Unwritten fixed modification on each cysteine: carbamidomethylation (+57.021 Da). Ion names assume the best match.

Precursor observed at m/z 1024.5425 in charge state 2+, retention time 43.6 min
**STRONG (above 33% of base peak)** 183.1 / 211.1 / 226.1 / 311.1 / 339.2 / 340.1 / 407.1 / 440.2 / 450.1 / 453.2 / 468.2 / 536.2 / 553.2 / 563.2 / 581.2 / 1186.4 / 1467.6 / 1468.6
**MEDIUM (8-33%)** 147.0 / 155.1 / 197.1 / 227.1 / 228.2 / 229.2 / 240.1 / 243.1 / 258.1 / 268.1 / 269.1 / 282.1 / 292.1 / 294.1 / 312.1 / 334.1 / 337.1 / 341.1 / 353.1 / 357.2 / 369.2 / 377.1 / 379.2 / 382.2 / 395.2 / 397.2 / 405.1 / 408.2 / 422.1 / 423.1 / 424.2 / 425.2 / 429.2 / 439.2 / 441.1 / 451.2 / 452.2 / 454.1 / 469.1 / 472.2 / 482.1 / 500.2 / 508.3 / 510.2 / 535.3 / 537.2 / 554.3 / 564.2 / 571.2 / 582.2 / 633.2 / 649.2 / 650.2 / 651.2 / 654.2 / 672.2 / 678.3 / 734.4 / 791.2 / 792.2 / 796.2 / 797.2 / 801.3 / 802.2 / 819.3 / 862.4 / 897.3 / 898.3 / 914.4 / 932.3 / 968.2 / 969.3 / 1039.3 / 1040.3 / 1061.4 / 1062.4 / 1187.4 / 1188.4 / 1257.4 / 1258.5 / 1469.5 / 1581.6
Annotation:
  147.0 y1+
  226.1 b3+
  258.1 y2-H2O+
  311.1 a4+
  339.2 b4+
  407.1 y3+
  408.2 y3+ isotope
  440.2 a5+
  450.1 b5-H2O+
  451.2 b5-H2O+ isotope
  468.2 b5+
  469.1 b5+ isotope
  536.2 y4+
  537.2 y4+ isotope
  563.2 b6-H2O+
  564.2 b6-H2O+ isotope
  581.2 b6+
  582.2 b6+ isotope
  649.2 y5+
  678.3 b7+
  734.4 y13++
  796.2 y6+
  797.2 y6+ isotope
  862.4 b9+
  897.3 y7+
  968.2 y8+
  969.3 y8+ isotope
  1039.3 y9+
  1040.3 y9+ isotope
  1186.4 y10+
  1187.4 y10+ isotope
  1257.4 y11+
  1258.5 y11+ isotope
  1467.6 y13+
Match: AGPLELPLAFAATFIEMEK
ID confidence: high, 99%
Molecular formula: C96H150N20O27S
Calculated monoisotopic mass: 2047.0700 Da
Mass error: +0.2 ppm
Species: Drosophila melanogaster
Measured neutral mass: 2047.070 Da
Residues whose order the peaks leave open: A1-P3, M17-E18

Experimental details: The study's record names Drosophila melanogaster and Homo sapiens. Sample conditions: strain: S2. The digest was prepared with trypsin. Instrument used: Orbitrap Fusion. Low-resolution MS/MS; allow 0.5 m/z on fragment masses.